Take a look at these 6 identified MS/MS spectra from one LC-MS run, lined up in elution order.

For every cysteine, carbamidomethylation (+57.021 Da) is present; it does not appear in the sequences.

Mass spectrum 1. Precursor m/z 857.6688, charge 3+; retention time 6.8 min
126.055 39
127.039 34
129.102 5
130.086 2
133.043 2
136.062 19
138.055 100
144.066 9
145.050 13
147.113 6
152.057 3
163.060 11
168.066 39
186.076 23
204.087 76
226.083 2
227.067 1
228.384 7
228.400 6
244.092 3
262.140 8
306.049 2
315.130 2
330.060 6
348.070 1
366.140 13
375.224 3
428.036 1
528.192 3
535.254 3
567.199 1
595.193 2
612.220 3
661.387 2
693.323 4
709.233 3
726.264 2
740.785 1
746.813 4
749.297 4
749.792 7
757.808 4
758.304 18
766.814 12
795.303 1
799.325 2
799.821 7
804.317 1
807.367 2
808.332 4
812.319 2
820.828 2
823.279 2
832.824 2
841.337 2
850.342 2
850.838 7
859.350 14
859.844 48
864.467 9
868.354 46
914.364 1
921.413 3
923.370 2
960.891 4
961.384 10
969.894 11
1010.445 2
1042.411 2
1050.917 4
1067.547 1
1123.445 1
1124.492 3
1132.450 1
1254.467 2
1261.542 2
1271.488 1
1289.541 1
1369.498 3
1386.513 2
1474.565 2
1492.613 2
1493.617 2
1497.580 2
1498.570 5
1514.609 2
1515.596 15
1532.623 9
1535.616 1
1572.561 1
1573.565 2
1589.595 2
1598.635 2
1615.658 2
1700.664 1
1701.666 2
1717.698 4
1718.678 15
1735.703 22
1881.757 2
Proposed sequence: QDACHNN(HexNAc2Hex3Fuc1)GTCIDK
Certainty: highly likely
Other contenders: n/a
Residues the ladder does not order: Q1-D2, C4-H5, G8-T9
Marked peaks: 129.102 y1-18, 130.086 y1-17, 133.043 imm C(cam), 138.055 HexNAc fragment oxonium, 144.066 HexNAc fragment oxonium, 147.113 y1, 168.066 HexNAc-2H2O oxonium, 186.076 HexNAc-H2O oxonium, 204.087 HexNAc oxonium, 226.083 b2-18, 227.067 b2-17, 244.092 b2, 262.140 y2, 315.130 b3, 366.140 HexHexNAc oxonium, 375.224 y3, 528.192 Hex2HexNAc oxonium, 535.254 y4, 595.193 b5-17, 612.220 b5, 693.323 y6, 709.233 b6-17, 726.264 b6, 766.814 Y0^2, 807.367 y7, 823.279 b7-17, 868.354 Y1^2, 921.413 y8, 969.894 Y2^2, 1050.917 Y3^2, 1254.467 b11-17, 1271.488 b11, 1289.541 y11, 1369.498 b12-17, 1386.513 b12, 1532.623 Y0, 1735.703 Y1, 1881.757 Y1+Fuc

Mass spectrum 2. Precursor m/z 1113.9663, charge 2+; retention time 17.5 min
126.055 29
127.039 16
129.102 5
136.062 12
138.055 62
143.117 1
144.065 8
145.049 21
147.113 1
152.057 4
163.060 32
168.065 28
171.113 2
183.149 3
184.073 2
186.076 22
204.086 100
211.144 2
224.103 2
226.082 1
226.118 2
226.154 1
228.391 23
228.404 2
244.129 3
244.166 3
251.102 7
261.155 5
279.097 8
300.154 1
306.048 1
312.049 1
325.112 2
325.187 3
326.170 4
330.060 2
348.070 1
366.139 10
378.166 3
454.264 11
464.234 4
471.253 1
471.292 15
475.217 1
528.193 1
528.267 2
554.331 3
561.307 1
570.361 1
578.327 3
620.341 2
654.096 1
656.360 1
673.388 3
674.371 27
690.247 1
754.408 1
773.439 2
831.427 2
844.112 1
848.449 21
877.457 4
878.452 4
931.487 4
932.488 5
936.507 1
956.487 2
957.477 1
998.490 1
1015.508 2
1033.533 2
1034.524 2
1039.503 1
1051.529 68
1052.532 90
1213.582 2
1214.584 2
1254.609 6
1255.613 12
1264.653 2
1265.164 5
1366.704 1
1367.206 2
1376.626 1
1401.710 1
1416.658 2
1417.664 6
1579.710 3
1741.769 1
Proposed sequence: DYVPIN(HexNAc2Hex6)K
Certainty: highly likely
Other contenders: n/a
Residues the ladder does not order: D1-Y2
Marked peaks: 129.102 y1-18, 138.055 HexNAc fragment oxonium, 144.065 HexNAc fragment oxonium, 147.113 y1, 168.065 HexNAc-2H2O oxonium, 183.149 int PI-28, 186.076 HexNAc-H2O oxonium, 204.086 HexNAc oxonium, 211.144 int PI, 244.129 y2-17, 251.102 a2, 261.155 y2, 279.097 b2, 325.187 int PIN, 366.139 HexHexNAc oxonium, 378.166 b3, 454.264 y4-17, 471.292 y4, 475.217 b4, 528.193 Hex2HexNAc oxonium, 570.361 y5, 848.449 Y0, 1051.529 Y1, 1254.609 Y2, 1416.658 Y3

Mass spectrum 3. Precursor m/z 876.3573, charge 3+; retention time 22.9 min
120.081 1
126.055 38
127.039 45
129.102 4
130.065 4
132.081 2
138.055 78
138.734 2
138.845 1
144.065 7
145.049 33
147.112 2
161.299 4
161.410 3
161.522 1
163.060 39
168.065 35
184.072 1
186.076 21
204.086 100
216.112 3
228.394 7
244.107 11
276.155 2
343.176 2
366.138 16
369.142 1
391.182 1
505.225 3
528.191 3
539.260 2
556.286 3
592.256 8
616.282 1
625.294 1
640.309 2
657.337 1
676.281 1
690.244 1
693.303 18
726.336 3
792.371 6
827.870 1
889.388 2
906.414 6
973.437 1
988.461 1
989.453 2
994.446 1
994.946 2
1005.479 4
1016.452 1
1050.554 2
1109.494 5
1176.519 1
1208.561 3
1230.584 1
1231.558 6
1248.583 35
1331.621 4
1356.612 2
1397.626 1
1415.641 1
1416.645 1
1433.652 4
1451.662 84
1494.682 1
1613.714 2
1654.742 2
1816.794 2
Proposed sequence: GWVN(HexNAc2Hex6)VTSNDEK
Certainty: highly likely
Other contenders: n/a
Residues the ladder does not order: G1-W2
Marked peaks: 129.102 y1-18, 138.055 HexNAc fragment oxonium, 144.065 HexNAc fragment oxonium, 147.112 y1, 168.065 HexNAc-2H2O oxonium, 186.076 HexNAc-H2O oxonium, 204.086 HexNAc oxonium, 216.112 a2, 244.107 b2, 276.155 y2, 343.176 b3, 366.138 HexHexNAc oxonium, 391.182 y3, 505.225 y4, 528.191 Hex2HexNAc oxonium, 539.260 b5-17, 556.286 b5, 592.256 y5, 640.309 b6-17, 657.337 b6, 676.281 y6-17, 693.303 y6, 726.336 Y1^2, 792.371 y7, 827.870 Y2^2, 889.388 y8-17, 906.414 y8, 973.437 b9, 988.461 y9-17, 1005.479 y9, 1248.583 Y0, 1451.662 Y1, 1654.742 Y2, 1816.794 Y3

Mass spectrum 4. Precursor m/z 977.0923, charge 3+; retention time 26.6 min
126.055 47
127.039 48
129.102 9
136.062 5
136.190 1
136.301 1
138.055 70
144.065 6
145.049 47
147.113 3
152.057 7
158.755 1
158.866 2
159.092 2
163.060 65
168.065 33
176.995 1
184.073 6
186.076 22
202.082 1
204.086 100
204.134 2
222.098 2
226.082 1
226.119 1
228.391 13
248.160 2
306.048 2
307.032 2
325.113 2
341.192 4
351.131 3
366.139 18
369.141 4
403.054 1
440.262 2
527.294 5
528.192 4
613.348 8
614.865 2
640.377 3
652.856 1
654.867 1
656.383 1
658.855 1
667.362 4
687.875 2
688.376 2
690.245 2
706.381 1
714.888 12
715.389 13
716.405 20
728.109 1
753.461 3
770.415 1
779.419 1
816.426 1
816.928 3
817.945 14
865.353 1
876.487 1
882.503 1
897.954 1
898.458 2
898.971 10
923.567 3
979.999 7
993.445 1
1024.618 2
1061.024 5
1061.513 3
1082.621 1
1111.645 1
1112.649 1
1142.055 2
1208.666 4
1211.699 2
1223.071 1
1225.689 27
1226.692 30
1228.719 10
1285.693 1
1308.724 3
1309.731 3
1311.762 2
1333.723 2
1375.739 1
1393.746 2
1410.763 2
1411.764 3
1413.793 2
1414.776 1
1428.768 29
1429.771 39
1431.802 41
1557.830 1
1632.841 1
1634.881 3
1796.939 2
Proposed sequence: N(HexNAc2Hex8)STGLLLSVHGK via the M+1 peak
Certainty: highly likely
Other contenders: n/a
Residues the ladder does not order: G4-L5
Marked peaks: 129.102 y1-18, 138.055 HexNAc fragment oxonium, 144.065 HexNAc fragment oxonium, 147.113 y1, 168.065 HexNAc-2H2O oxonium, 184.073 b2-18, 186.076 HexNAc-H2O oxonium, 202.082 b2, 204.086 HexNAc oxonium, 204.134 y2, 341.192 y3, 366.139 HexHexNAc oxonium, 440.262 y4, 527.294 y5, 528.192 Hex2HexNAc oxonium, 613.348 Y0^2, 640.377 y6, 714.888 Y1^2, 715.389 Y1^2 M+1, 753.461 y7, 816.426 Y2^2, 816.928 Y2^2 M+1, 923.567 y9, 1024.618 y10, 1111.645 y11, 1112.649 y11 M+1, 1225.689 Y0, 1226.692 Y0 M+1, 1428.768 Y1, 1429.771 Y1 M+1

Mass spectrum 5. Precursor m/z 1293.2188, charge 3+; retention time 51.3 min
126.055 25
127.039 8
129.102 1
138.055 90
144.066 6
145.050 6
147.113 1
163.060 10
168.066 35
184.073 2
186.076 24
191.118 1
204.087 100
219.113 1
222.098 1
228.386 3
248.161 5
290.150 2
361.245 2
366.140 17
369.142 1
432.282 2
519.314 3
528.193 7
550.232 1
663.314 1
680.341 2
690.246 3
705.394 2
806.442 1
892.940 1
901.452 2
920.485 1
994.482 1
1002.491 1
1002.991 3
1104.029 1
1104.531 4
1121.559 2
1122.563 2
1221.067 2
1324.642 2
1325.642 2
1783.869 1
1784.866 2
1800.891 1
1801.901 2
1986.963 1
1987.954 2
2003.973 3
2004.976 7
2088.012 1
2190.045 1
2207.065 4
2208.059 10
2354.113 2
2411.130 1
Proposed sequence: AFAYNLSNNTWSAITK with an N-glycan of about 2077 Da, composition not settled
Certainty: highly likely
Other contenders: n/a
Marked peaks: 129.102 y1-18, 138.055 HexNAc fragment oxonium, 144.066 HexNAc fragment oxonium, 147.113 y1, 168.066 HexNAc-2H2O oxonium, 186.076 HexNAc-H2O oxonium, 191.118 a2, 204.087 HexNAc oxonium, 219.113 b2, 248.161 y2, 290.150 b3, 361.245 y3, 366.140 HexHexNAc oxonium, 432.282 y4, 519.314 y5, 528.193 Hex2HexNAc oxonium, 550.232 b5-17, 663.314 b6-17, 680.341 b6, 705.394 y6, 806.442 y7, 920.485 y8, 1002.491 Y1^2, 1002.991 Y1^2 M+1, 1104.029 Y2^2, 1104.531 y10-17, 1121.559 y10, 1122.563 y10 M+1, 1800.891 Y0, 1801.901 Y0 M+1, 2003.973 Y1, 2004.976 Y1 M+1, 2207.065 Y2

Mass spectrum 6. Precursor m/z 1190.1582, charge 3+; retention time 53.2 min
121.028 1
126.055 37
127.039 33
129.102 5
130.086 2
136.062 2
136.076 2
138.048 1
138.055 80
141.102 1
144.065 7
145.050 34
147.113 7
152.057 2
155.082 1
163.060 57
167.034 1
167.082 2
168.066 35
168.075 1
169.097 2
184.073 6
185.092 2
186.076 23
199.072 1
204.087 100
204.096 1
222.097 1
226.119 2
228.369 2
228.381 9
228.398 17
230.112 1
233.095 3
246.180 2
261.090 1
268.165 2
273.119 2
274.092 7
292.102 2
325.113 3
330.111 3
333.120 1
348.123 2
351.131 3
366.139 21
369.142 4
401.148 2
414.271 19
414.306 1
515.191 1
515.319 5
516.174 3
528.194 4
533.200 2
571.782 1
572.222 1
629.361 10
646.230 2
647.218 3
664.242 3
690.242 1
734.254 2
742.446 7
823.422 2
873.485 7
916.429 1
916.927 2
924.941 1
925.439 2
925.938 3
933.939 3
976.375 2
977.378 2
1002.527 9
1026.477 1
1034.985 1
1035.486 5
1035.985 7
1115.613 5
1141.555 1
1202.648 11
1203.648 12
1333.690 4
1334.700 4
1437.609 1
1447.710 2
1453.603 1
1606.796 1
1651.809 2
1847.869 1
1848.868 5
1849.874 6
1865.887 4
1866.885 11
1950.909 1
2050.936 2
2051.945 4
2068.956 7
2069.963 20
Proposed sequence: EMSANMSLEMLNTPAVK carrying about 1703 Da of N-glycan of unsettled composition
Certainty: highly likely
Other contenders: n/a
Marked peaks: 129.102 y1-18, 130.086 y1-17, 138.055 HexNAc fragment oxonium, 141.102 int PA-28, 144.065 HexNAc fragment oxonium, 147.113 y1, 168.066 HexNAc-2H2O oxonium, 169.097 int PA, 186.076 HexNAc-H2O oxonium, 204.087 HexNAc oxonium, 233.095 a2, 246.180 y2, 261.090 b2, 268.165 int PAV, 273.119 int SAN, 330.111 b3-18, 333.120 int NMS, 348.123 b3, 366.139 HexHexNAc oxonium, 401.148 b4-18, 414.271 y4, 515.191 b5-18, 515.319 y5, 516.174 b5-17, 528.194 Hex2HexNAc oxonium, 533.200 b5, 629.361 y6, 646.230 b6-18, 647.218 b6-17, 664.242 b6, 734.254 b7-17, 742.446 y7, 873.485 y8, 976.375 b9-17, 977.378 b9-17 M+1, 1002.527 y9, 1034.985 Y1^2, 1115.613 y10, 1202.648 y11, 1203.648 y11 M+1, 1333.690 y12, 1334.700 y12 M+1, 1865.887 Y0, 2068.956 Y1

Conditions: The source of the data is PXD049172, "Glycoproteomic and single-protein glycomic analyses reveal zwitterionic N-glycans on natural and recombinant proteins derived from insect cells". Organisms in this study: Spodoptera frugiperda and Trichoplusia ni. Recorded for this sample: strain: Sf9; material: whole cell lysate; medium: IPL-41 medium without additives; time: 4 days; extract: tryptic glycopeptides, IP-HILIC enriched; fraction: IP-HILIC fraction 35. Peptides were produced with trypsin as the protease. Data were collected on Orbitrap Exploris 480.